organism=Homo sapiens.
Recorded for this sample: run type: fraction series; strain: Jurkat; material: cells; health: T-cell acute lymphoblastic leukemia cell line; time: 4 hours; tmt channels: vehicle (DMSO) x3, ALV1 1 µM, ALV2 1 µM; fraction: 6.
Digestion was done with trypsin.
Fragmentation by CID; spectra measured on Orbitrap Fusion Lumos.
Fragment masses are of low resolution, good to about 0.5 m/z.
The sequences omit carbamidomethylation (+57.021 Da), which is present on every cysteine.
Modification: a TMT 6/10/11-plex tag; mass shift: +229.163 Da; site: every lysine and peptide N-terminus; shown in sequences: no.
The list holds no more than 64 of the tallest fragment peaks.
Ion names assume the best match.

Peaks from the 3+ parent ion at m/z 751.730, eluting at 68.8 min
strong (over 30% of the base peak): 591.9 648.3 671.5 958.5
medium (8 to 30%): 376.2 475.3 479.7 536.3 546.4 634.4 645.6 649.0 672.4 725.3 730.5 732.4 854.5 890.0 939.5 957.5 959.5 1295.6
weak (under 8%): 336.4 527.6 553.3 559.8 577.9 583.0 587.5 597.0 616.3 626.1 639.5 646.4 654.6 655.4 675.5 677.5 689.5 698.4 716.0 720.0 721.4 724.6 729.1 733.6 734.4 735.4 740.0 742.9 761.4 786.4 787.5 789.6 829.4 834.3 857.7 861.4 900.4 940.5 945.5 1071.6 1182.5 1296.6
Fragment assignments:
y1 376.2
y2 475.3
y3 546.4
y4 675.5
y5 732.4
y6 861.4
y7 958.5
y8 1071.6
y8²⁺ 536.3
y10²⁺ 649.0
y11²⁺ 677.5
y13²⁺ 786.4
b2 553.3
b4 829.4
b5 900.4
b6 957.5
b8 1182.5
b8²⁺ 591.9
b9 1295.6
b9²⁺ 648.3
b11²⁺ 761.4
b13²⁺ 854.5
b14²⁺ 890.0
b15²⁺ 939.5
y7²⁺ or b6²⁺ 479.7
y5 isotope 733.6
y7 isotope 959.5
Hits:
- WHEM(+15.99)AGPQLPEGEAVK (0.99)
Backbone bonds with an ion: 13 of 15
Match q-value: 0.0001
Source protein: Mesoderm induction early response protein 2 (MIER2, Q8N344)
Protein positions: 250-265
Measured neutral mass: 2252.168 Da